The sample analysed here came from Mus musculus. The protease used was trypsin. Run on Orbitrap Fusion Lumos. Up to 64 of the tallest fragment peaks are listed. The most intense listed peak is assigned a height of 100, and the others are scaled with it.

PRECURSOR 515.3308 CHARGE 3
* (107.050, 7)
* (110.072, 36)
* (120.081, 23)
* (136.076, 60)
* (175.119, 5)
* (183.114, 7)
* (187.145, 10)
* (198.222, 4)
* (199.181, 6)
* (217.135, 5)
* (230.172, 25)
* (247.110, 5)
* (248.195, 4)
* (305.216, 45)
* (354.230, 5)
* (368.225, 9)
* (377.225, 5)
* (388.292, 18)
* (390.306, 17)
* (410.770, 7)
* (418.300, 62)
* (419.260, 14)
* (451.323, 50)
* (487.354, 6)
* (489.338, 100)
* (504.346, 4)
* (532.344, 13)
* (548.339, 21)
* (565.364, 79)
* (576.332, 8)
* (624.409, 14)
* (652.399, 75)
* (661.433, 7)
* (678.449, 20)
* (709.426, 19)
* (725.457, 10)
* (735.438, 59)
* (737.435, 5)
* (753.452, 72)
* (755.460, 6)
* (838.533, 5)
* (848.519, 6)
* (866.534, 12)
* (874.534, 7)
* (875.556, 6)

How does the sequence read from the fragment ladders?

For precursor m/z 515.3308 and charge 3+: neutral mass 1542.971 Da.

y series from the C-terminal end, starting value H2O + H+ (19.018):
y1 451.323: +432.305 = K(+304.21)
y2 565.364: +114.041 = N
y3 678.449: +113.085 = L/I
Difference between MH+ and the last y ion: 865.53 = an unread stretch

b series, N-terminal residue first, counted from a proton (1.007):
b1 418.300: +417.293 = L/I with the terminal +304.21
b2 489.338: +71.038 = A
b3 652.399: +163.061 = Y
b4 753.452: +101.053 = T
b5 866.534: +113.082 = L/I
From the end of the b ladder to the whole peptide (MH+, less water): 659.43 = an unread stretch

The spectrum matches [TMTpro]-LAYTLLNK[TMTpro], whose calculated mass is 1542.963 Da. The steps do not tell L from I, so the letters chosen there are not shown by the ladders.

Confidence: 99%
Labelled peaks:
imm(Y) 136.076
cleaved tag 305.216
a1 390.306
b1 418.300
y1 451.323
b2 489.338
y2-NH3 548.339
y2 565.364
a3 624.409
b3 652.399
y3 678.449
a4 725.457
b4-H2O 735.438
b4 753.452
b5-H2O 848.519
b5 866.534
y5-NH3 875.556